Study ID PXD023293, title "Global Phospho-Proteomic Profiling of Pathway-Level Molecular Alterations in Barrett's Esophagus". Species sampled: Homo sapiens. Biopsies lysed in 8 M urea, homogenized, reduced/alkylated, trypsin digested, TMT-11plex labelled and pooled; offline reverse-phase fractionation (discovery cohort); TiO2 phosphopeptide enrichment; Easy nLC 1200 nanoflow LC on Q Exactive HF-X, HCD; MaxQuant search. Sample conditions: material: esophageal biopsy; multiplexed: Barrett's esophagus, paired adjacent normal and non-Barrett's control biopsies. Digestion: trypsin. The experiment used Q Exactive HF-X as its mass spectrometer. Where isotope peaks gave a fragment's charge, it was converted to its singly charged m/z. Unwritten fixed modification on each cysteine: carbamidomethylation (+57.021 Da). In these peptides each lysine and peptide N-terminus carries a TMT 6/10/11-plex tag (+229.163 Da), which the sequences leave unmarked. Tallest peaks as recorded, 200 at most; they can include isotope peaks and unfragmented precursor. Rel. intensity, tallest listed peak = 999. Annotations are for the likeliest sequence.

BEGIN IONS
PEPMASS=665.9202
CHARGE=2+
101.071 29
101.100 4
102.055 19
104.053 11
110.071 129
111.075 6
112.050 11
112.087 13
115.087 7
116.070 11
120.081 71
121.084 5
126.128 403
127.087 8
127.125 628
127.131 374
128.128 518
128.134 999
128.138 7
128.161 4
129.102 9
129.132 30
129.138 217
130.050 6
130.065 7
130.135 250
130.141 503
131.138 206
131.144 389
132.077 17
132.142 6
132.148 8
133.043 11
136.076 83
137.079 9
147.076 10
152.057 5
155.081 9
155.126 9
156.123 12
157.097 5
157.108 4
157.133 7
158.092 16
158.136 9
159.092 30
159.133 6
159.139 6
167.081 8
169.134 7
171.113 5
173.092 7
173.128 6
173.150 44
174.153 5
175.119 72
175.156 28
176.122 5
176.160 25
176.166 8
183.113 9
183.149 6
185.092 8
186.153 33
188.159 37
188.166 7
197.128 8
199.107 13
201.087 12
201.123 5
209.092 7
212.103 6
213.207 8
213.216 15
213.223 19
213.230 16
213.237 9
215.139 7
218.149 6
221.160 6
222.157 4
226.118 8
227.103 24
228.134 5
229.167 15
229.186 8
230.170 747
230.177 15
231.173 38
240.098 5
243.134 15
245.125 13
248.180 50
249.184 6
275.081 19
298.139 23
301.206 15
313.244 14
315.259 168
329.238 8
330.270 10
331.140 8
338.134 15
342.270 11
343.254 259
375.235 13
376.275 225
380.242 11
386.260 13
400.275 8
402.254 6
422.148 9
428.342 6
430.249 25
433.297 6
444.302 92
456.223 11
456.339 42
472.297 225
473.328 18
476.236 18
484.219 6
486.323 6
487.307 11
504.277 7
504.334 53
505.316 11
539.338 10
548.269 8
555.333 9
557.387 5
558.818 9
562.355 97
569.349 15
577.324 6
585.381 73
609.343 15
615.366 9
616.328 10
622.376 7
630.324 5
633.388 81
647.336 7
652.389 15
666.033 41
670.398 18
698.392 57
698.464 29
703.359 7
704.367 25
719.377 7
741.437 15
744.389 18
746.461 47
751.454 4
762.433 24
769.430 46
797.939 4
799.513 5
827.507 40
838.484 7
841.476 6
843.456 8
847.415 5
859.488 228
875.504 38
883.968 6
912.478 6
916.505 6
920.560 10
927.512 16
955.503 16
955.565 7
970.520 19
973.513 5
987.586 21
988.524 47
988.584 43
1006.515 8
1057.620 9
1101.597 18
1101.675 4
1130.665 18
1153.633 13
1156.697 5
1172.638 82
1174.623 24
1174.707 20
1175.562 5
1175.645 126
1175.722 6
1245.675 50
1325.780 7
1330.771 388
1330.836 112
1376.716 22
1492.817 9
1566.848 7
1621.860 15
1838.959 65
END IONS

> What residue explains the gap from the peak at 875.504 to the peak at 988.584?
Difference 113.080, in line with leucine or isoleucine (L/I) (residue mass 113.084).

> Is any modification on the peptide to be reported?
Nope.

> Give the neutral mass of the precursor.
From (m/z − 1.00728) × 2 we get 1329.826 Da.

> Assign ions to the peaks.
101.071: imm Q | 102.055: imm E | 126.128: reporter ion | 127.125: reporter ion | 127.131: reporter ion | 128.128: reporter ion | 128.134: reporter ion | 128.138: reporter ion | 129.132: reporter ion | 129.138: reporter ion | 130.135: reporter ion | 130.141: reporter ion | 131.138: reporter ion | 131.144: reporter ion | 132.142: reporter ion isotope | 132.148: reporter ion isotope | 230.170: tag ion | 231.173: tag ion isotope | 315.259: a1 | 343.254: b1 | 376.275: y1 | 428.342: a2 | 456.339: b2 | 486.323: y2-H2O | 487.307: y2-NH3 | 504.334: y2 | 557.387: a3 | 585.381: b3 | 615.366: y3-H2O | 698.464: b4 | 746.461: y4 | 799.513: a5 | 827.507: b5 | 875.504: y5 | 955.565: b6 | 988.584: y6 | 1330.836: p

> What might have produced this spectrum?
IIELEQK (very high, 99%)

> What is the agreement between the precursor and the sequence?
Theoretical m/z = 665.9210, thus error = -1.1 ppm.

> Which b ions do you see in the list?
b1, b2, b3, b4, b5 and b6.

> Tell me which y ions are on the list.
y1, y2, y4, y5 and y6.

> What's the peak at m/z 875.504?
m/z 875.504 is assigned as y5, that is, the last 5 residues (ELEQK), charge 1+.